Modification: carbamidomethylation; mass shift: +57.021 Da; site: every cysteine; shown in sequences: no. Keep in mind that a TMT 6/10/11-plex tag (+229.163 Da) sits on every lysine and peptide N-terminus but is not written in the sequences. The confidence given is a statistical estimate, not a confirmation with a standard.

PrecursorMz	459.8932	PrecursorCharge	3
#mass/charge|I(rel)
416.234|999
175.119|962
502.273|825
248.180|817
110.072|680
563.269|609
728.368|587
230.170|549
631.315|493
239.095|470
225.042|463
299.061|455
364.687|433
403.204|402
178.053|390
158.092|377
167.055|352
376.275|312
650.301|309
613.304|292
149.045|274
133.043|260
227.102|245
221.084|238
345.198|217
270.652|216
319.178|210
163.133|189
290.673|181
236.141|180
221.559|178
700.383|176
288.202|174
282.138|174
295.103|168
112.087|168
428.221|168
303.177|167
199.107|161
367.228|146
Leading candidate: DAM(+15.99)SPEVNNR - firm, 99%
Modified residues: oxidation on M3 | Calculated monoisotopic mass: 1376.6557 Da | Error: +1.5 ppm | Intensity explained: 52% | Backbone bonds with an ion: 8 of 9 | Residues the ladder does not order: none
Peak identities:
* 112.087 = immonium R-17
* 158.092 = y(1)-17
* 175.119 = y(1)
* 199.107 = int. PE-28
* 227.102 = int. PE
* 230.170 = tag ion
* 345.198 = b(1)
* 364.687 = y(6)(2+)
* 403.204 = y(3)
* 416.234 = b(2)
* 502.273 = y(4)
* 563.269 = b(3)
* 613.304 = y(5)-18
* 631.315 = y(5)
* 650.301 = b(4)
* 728.368 = y(6)

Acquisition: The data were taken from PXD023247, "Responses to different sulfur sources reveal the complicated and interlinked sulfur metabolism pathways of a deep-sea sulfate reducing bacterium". The specimen is from Oceanidesulfovibrio marinus. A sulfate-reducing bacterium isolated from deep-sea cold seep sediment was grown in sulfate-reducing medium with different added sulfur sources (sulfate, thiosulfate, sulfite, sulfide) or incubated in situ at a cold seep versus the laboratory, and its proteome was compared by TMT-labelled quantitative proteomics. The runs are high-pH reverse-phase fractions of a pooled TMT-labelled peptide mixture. Cells lysed by sonication in 8 M urea; reduced, alkylated, trypsin digested; TMT labelled, pooled; high-pH reverse-phase fractionation; nanoLC-MS/MS on Q Exactive Plus, NSI positive mode, data-dependent acquisition. Experimental condition: run type: fraction series; strain: CS1; material: cells. Digested with trypsin. Measured on Q Exactive Plus (HCD).